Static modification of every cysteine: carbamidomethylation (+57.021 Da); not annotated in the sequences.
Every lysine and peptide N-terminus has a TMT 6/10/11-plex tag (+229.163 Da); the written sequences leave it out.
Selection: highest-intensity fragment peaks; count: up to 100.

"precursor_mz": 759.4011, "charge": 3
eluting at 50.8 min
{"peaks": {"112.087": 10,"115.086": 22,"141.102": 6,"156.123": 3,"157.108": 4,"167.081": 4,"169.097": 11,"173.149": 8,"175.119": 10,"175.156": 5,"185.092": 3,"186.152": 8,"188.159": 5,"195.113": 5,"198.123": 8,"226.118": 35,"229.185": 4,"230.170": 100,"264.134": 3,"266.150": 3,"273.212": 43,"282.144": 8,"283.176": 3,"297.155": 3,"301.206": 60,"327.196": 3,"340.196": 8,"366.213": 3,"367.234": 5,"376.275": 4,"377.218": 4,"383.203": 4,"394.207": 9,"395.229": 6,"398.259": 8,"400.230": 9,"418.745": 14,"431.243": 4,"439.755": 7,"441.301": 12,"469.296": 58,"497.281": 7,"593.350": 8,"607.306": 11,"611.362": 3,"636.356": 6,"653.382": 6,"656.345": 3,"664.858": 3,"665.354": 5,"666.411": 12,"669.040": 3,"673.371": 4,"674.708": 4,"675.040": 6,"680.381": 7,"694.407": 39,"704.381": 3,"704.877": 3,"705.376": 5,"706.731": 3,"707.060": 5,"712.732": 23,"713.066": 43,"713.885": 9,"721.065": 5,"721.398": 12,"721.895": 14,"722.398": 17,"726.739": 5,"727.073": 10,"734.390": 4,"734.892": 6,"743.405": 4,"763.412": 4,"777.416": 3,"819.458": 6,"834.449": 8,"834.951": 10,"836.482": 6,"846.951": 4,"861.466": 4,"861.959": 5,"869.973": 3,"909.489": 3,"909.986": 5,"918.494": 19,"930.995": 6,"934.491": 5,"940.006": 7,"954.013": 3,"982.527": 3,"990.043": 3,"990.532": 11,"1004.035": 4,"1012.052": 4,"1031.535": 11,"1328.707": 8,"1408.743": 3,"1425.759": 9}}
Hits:
* APAPQPPSLPDRS[Phospho]PRPQR (0.99)
Mass error: +1.1 ppm | Intensity explained: 48% | Bond coverage: 7 of 17 | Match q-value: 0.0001 | Protein: Synaptopodin (SYNPO, Q8N3V7) | Position in protein: 513-530 | Order not shown by the fragments: P4-Q5, P6-S13, P14-R15, P16-Q17
Annotated peaks: imm R-NH3 = 112.087; y1-H2O+ = 157.108; y1+ = 175.119; whole tag = 230.170; internal PPS-H2O = 264.134; internal PAP = 266.150; a1+ = 273.212; internal PPS = 282.144; internal APQ = 297.155; b1+ = 301.206; y5++ = 327.196; y3-NH3+ = 383.203; internal PAPQ = 394.207; internal PPSL = 395.229; b2+ = 398.259; y3+ = 400.230; y7-H3PO4++ = 439.755; a3+ = 441.301; b3+ = 469.296; internal PPSLPD = 607.306; y5-NH3+ = 636.356; y5+ = 653.382; a5+ = 666.411; b5+ = 694.407; y6-H3PO4+ = 722.398; precursor-H3PO4+++ = 726.739; precursor-H3PO4+++ M+1 = 727.073; b13-H3PO4++ = 763.412

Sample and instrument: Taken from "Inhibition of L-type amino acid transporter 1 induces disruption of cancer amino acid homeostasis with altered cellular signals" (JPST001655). The sample was sourced from Homo sapiens. Sample details: material: biliary tract cancer cells; strain: KKU-100; time: 15 min; extract: Fe(III)-IMAC phosphopeptide enrichment. Proteins were proteolysed with trypsin. Spectrometer: Q Exactive.